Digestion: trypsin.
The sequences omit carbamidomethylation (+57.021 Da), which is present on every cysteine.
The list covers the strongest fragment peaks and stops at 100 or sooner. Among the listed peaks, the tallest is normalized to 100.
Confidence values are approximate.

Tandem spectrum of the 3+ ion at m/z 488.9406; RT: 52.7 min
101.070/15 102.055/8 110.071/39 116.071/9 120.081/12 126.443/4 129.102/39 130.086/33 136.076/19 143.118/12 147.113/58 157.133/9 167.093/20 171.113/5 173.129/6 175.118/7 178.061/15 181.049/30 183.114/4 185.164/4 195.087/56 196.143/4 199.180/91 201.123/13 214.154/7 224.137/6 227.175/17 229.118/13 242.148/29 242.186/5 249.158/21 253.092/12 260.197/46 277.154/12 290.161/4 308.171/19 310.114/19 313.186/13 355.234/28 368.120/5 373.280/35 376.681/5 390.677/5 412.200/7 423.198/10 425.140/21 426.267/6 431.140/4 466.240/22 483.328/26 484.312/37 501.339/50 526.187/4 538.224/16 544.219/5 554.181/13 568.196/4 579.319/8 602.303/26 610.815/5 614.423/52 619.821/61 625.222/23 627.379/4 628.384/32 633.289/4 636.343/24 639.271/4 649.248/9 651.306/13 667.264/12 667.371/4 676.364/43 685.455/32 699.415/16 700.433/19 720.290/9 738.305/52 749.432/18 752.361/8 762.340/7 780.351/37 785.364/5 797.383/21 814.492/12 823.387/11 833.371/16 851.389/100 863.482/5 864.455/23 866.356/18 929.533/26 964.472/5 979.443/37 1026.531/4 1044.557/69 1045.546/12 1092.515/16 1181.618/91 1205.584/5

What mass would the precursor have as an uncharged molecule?
A neutral mass of 1463.800 Da follows from (m/z − 1.00728) × 3.

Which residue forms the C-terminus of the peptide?
It is lysine (K).

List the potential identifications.
LLGHDDEAIQLLK
Estimated probability: 99%

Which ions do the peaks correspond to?
imm. Q 101.070 | imm. E 102.055 | imm. H 110.071 | y1-H2O 129.102 | y1-NH3 130.086 | int(LG-CO) 143.118 | y1 147.113 | int(GH-CO) 167.093 | int(LG) 171.113 | int(GH) 195.087 | a2 199.180 | int(IQ-CO) 214.154 | b2 227.175 | int(IQ) 242.148 | y2-H2O 242.186 | int(HD) 253.092 | y2 260.197 | int(LGH) 308.171 | int(GHD) 310.114 | int(AIQ) 313.186 | int(IQL) 355.234 | int(HDD) 368.120 | y3 373.280 | b7(2+) 390.677 | int(LGHD) 423.198 | int(GHDD) 425.140 | int(DDEA) 431.140 | y4-H2O 483.328 | y4-NH3 484.312 | y4 501.339 | y11-H2O(2+) 610.815 | y5 614.423 | y11(2+) 619.821 | b6 651.306 | y12(2+) 676.364 | y6 685.455 | a7 752.361 | b7-H2O 762.340 | b7 780.351 | b8-H2O 833.371 | b8 851.389 | y8 929.533 | b9 964.472 | y9 1044.557 | y10 1181.618

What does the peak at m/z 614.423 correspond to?
At m/z 614.423 the ion is y5, which denotes the last 5 residues (IQLLK), charge 1+.

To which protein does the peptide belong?
Glycerophosphodiester phosphodiesterase GDE1 (SMACR_02434, A0A8S8ZNP5), residues 343 to 355.

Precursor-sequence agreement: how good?
Referenced to the computed m/z of 488.9401, the error is +1.1 ppm.

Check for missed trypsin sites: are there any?
No site was missed.